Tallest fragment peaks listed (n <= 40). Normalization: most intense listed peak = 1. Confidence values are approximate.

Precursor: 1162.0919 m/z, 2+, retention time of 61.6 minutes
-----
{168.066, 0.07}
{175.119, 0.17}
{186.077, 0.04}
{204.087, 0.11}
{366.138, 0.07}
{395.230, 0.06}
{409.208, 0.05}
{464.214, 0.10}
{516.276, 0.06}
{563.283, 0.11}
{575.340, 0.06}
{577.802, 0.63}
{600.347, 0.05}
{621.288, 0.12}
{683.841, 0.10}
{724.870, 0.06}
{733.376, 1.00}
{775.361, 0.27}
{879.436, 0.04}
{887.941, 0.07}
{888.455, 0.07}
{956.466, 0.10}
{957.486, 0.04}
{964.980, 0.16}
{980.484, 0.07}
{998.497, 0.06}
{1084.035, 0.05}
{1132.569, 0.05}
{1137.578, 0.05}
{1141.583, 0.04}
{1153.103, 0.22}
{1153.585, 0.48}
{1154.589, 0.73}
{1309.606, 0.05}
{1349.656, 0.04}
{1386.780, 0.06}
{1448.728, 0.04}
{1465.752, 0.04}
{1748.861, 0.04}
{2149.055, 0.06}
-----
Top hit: (pyro)-QLGLPGPPDVPDHAAYHPFRR (high, 90%)
Chemical formula: C107H155N31O28; Precursor error: +1.5 ppm; Bond coverage: 8 of 20; Protein's organism: Homo sapiens; Measured neutral mass: 2322.169 Da
Fragment assignments: y1 (175.12), b4 (395.23), internal PPDV (409.21), internal PGPPD (464.21), internal PGPPDV (563.28), y4 (575.34), internal PPDVPD (621.29), y11^2 (683.84), b15^2 (724.87), y12^2 (733.38), y15-NH3^2 (879.44), y15^2 (887.94), y17-NH3^2 (956.47), b10 (957.49), y17^2 (964.98), y9-NH3 (1137.58), p-H2O^2 (1153.10), p-NH3^2 (1153.59), y9 (1154.59), y11-NH3 (1349.66), b15 (1448.73), y12 (1465.75), b17 (1748.86), b20 (2149.06)

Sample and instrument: Sample organism: Homo sapiens. Conditions of this sample: material: depleted plasma; treatment: adalimumab; clinical group: axial spondyloarthritis, non-responder. Digestion protease: trypsin. Instrument for these spectra: Q Exactive HF.